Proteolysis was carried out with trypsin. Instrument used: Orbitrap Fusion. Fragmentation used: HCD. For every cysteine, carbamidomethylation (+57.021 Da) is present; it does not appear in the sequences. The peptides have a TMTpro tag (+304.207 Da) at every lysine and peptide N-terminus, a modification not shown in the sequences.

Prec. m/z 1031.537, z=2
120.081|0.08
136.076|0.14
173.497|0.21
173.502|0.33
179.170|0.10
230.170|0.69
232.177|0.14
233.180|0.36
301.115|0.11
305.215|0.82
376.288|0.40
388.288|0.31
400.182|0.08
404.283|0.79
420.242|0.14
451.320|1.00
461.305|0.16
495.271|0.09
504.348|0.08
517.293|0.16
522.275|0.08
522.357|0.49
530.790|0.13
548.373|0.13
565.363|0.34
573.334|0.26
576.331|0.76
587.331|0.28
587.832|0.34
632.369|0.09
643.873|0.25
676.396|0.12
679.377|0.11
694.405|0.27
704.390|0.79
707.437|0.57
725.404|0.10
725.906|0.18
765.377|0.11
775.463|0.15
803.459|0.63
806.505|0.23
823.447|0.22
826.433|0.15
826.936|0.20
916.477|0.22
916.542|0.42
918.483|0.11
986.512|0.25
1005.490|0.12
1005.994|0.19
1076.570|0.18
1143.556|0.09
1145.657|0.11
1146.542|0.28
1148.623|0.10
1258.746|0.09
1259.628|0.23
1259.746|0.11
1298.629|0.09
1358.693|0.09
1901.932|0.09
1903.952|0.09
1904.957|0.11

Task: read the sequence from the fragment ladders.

At charge 2+, a precursor m/z of 1031.537 gives a neutral mass of 2061.059 Da.

In the y series, reading runs from the C-terminus and begins at water plus a proton (19.018):
y1 451.320: +432.302 = K(+304.21)
y2 565.363: +114.043 = N
y3 694.405: +129.042 = E
y4 823.447: +129.042 = E
y5 986.512: +163.065 = Y
y6 1146.542: +160.030 = C(+57.02)
y7 1259.628: +113.086 = L/I
y8 1358.693: +99.065 = V
Interval from the last y ion to the full peptide (MH+): 703.37 = residues not identified by this step

b ladder from the N-terminus, baseline proton = 1.007:
b1 404.283: +403.276 = V with the terminal +304.21
b2 461.305: +57.022 = G
b3 576.331: +115.026 = D
b4 704.390: +128.059 = Q
b5 803.459: +99.069 = V
b6 916.542: +113.083 = L/I
b7 1076.570: +160.028 = C(+57.02)

Matched peptide: VGDQVICYEENK. Calculated mass: 2061.070 Da. The mass differences alone cannot distinguish L from I.

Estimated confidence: 0.90
Ion assignments: Imm-Y 136.076; int. GDQ 301.115; intact tag 305.215; a1 376.288; int. GDQV 400.182; b1 404.283; y1 451.320; b2 461.305; y2 565.363; b3 576.331; y3-H2O 676.396; y3 694.405; b4 704.390; a5 775.463; b5 803.459; y4 823.447; b6 916.542; y5 986.512; b7 1076.570; y6 1146.542; y7 1259.628; y8 1358.693